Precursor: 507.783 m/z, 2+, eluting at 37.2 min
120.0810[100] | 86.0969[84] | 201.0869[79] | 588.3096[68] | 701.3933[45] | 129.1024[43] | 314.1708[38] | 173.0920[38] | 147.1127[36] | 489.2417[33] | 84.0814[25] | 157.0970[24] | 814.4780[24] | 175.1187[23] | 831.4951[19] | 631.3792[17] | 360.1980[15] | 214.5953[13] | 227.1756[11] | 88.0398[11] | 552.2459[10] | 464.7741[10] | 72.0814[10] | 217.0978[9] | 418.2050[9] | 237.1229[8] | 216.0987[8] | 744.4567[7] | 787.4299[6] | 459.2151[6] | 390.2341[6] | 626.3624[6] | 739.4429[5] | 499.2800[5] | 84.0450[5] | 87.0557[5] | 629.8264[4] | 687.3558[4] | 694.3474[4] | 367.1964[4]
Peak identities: 72.0814 imm. V | 84.0450 imm. E-H2O | 86.0969 imm. L/I | 173.0920 a2 | 175.1187 y1 | 201.0869 b2 | 227.1756 internal LL | 314.1708 b3 | 360.1980 y3 | 489.2417 y4 | 588.3096 y5 | 701.3933 y6 | 814.4780 y7
Peptide: AELLVEQGR, confident
Bond coverage: 6 of 8 | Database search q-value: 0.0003 | Source protein: DNA repair protein RAD50 (Rad50, P70388) | Residues: 344-352 | Organism: Mus musculus | Observed mass: 1013.551 Da | Stretches of unproven order: A1-E2, Q7-G8
Likely interfering peptide: SPSLLQSGVK (2+, m/z 508.29): 147.1127 y1 | 390.2341 y4 | 631.3792 y6 | 744.4567 y7 | 831.4951 y8

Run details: This sample is of Mus musculus origin. The peptides come from proteins digested with trypsin. Setup: Q Exactive HF-X, HCD.